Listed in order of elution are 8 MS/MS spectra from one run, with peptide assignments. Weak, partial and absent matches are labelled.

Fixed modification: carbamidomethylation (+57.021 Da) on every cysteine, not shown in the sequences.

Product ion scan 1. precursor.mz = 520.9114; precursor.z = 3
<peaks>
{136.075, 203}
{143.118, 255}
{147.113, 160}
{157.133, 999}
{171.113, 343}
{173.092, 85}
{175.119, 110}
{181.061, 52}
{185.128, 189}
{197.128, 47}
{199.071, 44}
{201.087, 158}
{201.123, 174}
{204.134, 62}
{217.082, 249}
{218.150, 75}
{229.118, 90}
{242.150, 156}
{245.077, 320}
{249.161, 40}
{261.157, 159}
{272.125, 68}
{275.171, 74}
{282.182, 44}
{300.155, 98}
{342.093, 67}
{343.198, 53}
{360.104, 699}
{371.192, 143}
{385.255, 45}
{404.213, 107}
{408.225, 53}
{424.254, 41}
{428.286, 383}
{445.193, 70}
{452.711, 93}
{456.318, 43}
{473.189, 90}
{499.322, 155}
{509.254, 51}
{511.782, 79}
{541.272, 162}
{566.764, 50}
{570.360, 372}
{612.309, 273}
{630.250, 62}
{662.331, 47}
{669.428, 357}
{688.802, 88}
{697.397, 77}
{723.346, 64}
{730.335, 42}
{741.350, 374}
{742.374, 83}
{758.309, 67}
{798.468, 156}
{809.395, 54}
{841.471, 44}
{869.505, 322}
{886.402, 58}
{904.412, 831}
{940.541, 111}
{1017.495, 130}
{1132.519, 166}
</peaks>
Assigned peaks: 147.113 -> y1, 218.150 -> y2, 275.171 -> y3, 404.213 -> y4, 541.272 -> y5, 612.309 -> y6, 741.350 -> y7, 904.412 -> y8, 452.711 -> y8^2, 1017.495 -> y9, 509.254 -> y9^2, 1132.519 -> y10, 566.764 -> y10^2, 688.802 -> y12^2, 185.128 -> b2, 300.155 -> b3, 201.123 -> y2-NH3, 723.346 -> y7-H2O, 886.402 -> y8-H2O, 157.133 -> a2, 173.092 -> int(EA-CO), 201.087 -> int(EA), 217.082 -> int(DE-CO), 229.118 -> int(ID), 245.077 -> int(DE), 342.093 -> int(DED-H2O), 360.104 -> int(DED), 473.189 -> int(IDED), 136.075 -> Imm-Y
Candidate: AIDEDIYEAHEGAK - 99%
Modifications: none

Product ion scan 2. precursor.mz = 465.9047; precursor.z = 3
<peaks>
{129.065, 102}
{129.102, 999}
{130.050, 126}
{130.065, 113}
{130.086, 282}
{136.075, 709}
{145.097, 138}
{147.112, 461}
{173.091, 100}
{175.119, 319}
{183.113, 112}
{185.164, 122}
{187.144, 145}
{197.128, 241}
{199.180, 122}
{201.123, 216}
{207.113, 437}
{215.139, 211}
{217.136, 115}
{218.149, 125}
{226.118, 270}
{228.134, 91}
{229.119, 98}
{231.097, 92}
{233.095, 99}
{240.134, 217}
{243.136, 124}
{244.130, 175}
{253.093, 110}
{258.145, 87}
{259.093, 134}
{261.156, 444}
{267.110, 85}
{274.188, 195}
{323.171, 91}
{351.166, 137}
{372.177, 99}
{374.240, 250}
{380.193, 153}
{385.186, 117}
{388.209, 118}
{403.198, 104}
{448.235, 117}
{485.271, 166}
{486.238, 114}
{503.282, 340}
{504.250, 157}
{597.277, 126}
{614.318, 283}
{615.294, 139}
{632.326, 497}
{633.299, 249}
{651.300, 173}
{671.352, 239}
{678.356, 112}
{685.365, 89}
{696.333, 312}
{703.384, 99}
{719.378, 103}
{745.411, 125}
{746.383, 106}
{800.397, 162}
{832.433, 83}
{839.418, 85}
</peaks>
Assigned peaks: 147.112 -> y1, 261.156 -> y2, 374.240 -> y3, 503.282 -> y4, 632.326 -> y5, 745.411 -> y6, 380.193 -> y9^3, 258.145 -> b2, 651.300 -> b5, 129.102 -> y1-H2O, 130.086 -> y1-NH3, 244.130 -> y2-NH3, 485.271 -> y4-H2O, 614.318 -> y5-H2O, 615.294 -> y5-NH3, 240.134 -> b2-H2O, 403.198 -> b3-H2O, 504.250 -> b4-H2O, 215.139 -> int(EL-CO), 228.134 -> int(LN), 231.097 -> int(TE), 243.136 -> int(EL), 259.093 -> int(EE), 372.177 -> int(ELE), 136.075 -> Imm-Y
Candidate: EKYTELEELNK - 99%
Modifications: none

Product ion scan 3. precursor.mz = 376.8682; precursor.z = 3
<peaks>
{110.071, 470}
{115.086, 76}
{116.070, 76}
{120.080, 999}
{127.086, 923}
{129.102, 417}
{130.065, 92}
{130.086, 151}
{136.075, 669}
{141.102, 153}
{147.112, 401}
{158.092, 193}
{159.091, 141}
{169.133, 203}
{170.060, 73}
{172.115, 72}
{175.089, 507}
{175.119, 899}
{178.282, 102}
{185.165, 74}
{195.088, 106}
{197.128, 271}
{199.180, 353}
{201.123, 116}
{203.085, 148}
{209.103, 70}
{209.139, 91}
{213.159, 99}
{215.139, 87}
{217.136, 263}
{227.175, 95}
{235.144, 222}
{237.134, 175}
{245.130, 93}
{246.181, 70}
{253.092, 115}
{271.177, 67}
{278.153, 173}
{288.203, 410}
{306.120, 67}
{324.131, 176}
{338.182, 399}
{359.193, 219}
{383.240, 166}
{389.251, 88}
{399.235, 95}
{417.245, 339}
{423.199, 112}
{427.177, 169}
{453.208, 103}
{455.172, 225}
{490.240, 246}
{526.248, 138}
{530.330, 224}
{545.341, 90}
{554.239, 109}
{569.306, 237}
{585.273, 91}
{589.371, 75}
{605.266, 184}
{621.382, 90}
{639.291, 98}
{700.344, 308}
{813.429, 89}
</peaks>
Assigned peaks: 147.112 -> y1, 246.181 -> y2, 383.240 -> y3, 569.306 -> y5, 700.344 -> y6, 813.429 -> y7, 203.085 -> b2, 129.102 -> y1-H2O, 130.086 -> y1-NH3, 175.089 -> a2, 110.071 -> Imm-H
Candidate: AMLLMADHVK - 95%
Modifications: none

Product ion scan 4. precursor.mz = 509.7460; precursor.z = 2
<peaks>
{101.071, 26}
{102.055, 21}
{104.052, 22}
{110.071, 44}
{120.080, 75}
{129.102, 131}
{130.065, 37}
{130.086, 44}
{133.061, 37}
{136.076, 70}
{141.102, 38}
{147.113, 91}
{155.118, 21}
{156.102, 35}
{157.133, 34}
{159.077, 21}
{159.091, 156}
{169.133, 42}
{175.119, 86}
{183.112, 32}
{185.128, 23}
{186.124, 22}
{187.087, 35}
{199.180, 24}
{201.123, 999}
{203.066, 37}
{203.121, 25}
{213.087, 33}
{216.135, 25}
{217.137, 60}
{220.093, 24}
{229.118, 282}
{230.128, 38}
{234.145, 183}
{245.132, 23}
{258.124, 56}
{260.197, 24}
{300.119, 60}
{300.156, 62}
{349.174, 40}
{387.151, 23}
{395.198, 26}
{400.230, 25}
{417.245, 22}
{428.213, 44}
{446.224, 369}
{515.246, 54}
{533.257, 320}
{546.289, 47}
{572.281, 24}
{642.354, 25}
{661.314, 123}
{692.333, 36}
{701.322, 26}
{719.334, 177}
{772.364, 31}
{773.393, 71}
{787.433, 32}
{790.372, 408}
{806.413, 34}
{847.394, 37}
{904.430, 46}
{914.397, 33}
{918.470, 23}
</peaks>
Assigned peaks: 147.113 -> y1, 234.145 -> y2, 349.174 -> y3, 446.224 -> y4, 533.257 -> y5, 719.334 -> y6, 790.372 -> y7, 229.118 -> b2, 300.156 -> b3, 129.102 -> y1-H2O, 130.086 -> y1-NH3, 216.135 -> y2-H2O, 428.213 -> y4-H2O, 515.246 -> y5-H2O, 258.124 -> y5-H2O^2, 701.322 -> y6-H2O, 772.364 -> y7-H2O, 201.123 -> a2, 157.133 -> int(IA-CO), 185.128 -> int(IA), 203.066 -> int(DS), 213.087 -> int(PD), 300.119 -> int(SPD), 387.151 -> int(SPDS), 159.091 -> Imm-W
Candidate: DIAWSPDSK - 99%
Modifications: none

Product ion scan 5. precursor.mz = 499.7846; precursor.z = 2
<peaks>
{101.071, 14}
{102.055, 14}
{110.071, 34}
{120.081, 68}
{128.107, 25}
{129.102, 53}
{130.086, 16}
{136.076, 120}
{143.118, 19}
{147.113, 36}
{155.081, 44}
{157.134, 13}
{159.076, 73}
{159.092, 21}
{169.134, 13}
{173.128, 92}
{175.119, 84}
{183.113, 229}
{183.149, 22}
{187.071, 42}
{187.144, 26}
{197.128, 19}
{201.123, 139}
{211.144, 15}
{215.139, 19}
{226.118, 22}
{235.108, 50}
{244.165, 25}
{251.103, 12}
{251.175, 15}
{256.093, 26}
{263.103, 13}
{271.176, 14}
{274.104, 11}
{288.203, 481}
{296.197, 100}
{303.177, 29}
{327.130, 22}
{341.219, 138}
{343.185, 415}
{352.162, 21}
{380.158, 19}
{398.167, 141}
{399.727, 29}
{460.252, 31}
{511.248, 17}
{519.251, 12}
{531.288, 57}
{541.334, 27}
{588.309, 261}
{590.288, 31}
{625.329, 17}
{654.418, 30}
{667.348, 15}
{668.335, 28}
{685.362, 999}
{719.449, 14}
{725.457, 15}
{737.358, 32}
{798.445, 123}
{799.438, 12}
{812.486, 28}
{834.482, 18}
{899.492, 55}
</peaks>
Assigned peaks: 175.119 -> y1, 288.203 -> y2, 460.252 -> y4, 531.288 -> y5, 588.309 -> y6, 685.362 -> y7, 343.185 -> y7^2, 798.445 -> y8, 399.727 -> y8^2, 899.492 -> y9, 201.123 -> b2, 271.176 -> y2-NH3, 667.348 -> y7-H2O, 668.335 -> y7-NH3, 183.113 -> b2-H2O, 296.197 -> b3-H2O, 173.128 -> a2, 155.081 -> int(PG), 183.149 -> int(LP-CO), 187.144 -> int(TL-CO), 197.128 -> int(TL-H2O), 211.144 -> int(LP), 215.139 -> int(TL), 226.118 -> int(PGA), 398.167 -> int(PGAGD), 511.248 -> int(PGAGDI)
Candidate: VTLPGAGDIR - 99%
Modifications: none

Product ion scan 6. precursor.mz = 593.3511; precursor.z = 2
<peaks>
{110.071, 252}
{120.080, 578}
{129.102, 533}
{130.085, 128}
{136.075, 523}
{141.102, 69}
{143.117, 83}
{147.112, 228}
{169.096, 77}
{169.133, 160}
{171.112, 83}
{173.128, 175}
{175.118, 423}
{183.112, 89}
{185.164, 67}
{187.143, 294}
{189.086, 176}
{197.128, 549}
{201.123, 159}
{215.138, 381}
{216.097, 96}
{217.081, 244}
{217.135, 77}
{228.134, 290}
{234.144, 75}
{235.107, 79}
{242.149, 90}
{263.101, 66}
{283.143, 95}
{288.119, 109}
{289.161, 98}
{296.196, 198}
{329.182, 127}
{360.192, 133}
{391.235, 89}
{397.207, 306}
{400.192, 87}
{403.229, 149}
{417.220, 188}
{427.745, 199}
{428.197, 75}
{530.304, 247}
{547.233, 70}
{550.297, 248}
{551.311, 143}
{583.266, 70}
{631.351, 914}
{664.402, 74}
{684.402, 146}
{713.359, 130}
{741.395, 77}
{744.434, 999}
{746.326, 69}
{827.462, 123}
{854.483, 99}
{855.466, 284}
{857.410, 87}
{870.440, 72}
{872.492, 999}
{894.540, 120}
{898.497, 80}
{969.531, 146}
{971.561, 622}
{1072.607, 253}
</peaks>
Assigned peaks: 175.118 -> y1, 289.161 -> y2, 417.220 -> y3, 530.304 -> y4, 631.351 -> y5, 744.434 -> y6, 872.492 -> y7, 971.561 -> y8, 1072.607 -> y9, 215.138 -> b2, 400.192 -> y3-NH3, 854.483 -> y7-H2O, 855.466 -> y7-NH3, 427.745 -> y7-H2O^2, 197.128 -> b2-H2O, 296.196 -> b3-H2O, 187.143 -> a2, 173.128 -> int(TV-CO), 183.112 -> int(TV-H2O), 201.123 -> int(TV), 228.134 -> int(VQ), 242.149 -> int(QL), 329.182 -> int(TVQ)
Candidate: ITVQLTIQNR - 99%
Modifications: none
Probably co-isolated: FDTKPSEDGSYFIDR, 3+, precursor 592.94. Ions: 263.101 -> b2, 403.229 -> y3, 550.297 -> y4, 713.359 -> y5, 857.410 -> y7

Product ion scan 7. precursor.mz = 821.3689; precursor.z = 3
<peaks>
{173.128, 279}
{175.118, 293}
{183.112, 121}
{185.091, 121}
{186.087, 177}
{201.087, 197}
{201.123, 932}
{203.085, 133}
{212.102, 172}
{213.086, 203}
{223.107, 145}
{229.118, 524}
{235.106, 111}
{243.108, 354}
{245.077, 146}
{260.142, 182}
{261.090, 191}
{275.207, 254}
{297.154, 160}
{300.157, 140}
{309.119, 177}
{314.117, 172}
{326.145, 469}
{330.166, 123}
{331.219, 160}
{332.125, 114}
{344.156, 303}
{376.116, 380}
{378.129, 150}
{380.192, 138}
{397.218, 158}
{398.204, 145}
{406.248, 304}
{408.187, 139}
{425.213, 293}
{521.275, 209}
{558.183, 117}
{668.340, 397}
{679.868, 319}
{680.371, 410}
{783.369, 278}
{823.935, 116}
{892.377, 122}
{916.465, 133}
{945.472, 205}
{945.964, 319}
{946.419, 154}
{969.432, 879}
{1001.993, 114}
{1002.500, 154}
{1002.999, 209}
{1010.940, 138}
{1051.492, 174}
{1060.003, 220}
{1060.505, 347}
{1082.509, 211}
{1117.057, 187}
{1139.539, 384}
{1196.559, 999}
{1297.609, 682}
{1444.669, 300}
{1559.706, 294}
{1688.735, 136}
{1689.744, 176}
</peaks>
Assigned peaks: no assignments
Candidate: no reliable match

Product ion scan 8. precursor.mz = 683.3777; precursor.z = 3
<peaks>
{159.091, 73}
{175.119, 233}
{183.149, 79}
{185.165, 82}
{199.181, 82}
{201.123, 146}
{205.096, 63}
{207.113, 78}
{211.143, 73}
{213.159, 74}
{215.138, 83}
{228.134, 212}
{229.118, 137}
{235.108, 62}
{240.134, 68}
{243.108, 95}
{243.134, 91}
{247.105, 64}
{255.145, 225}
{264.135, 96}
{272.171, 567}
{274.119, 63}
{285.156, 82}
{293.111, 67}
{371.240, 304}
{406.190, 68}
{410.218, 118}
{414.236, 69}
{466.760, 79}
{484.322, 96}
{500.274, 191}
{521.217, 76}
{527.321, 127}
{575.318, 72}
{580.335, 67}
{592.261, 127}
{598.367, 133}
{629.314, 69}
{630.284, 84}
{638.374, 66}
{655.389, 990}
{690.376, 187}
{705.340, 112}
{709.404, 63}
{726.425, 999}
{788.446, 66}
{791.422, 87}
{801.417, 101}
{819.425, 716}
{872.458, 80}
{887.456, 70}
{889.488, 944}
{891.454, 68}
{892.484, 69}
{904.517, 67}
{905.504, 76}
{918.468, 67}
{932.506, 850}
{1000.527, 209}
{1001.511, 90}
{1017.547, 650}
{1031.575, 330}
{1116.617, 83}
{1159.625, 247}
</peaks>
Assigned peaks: 175.119 -> y1, 272.171 -> y2, 371.240 -> y3, 484.322 -> y4, 598.367 -> y5, 655.389 -> y6, 726.425 -> y7, 889.488 -> y8, 1017.547 -> y9, 1116.617 -> y10, 414.236 -> b4, 527.321 -> b5, 690.376 -> b6, 819.425 -> b7, 410.218 -> b7^2, 932.506 -> b8, 466.760 -> b8^2, 1031.575 -> b9, 1159.625 -> b10, 255.145 -> y2-NH3, 709.404 -> y7-NH3, 872.458 -> y8-NH3, 1000.527 -> y9-NH3, 211.143 -> b2-NH3, 801.417 -> b7-H2O, 904.517 -> a8, 185.165 -> int(LV-CO), 201.123 -> int(DL-CO), 207.113 -> int(YA-CO), 213.159 -> int(LV), 215.138 -> int(EL-CO), 228.134 -> int(VQ), 229.118 -> int(DL), 235.108 -> int(YA), 243.108 -> int(AGN), 243.134 -> int(EL), 285.156 -> int(GNI), 293.111 -> int(YE)
Candidate: KVADLYELVQYAGNIVPR - 99%
Modifications: none

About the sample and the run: Sample details: organism: Dichocoenia stokesii; material: coral nubbin (tissue with skeleton). Peptides were generated by digestion with trypsin. Acquisition instrument: Orbitrap Fusion Lumos.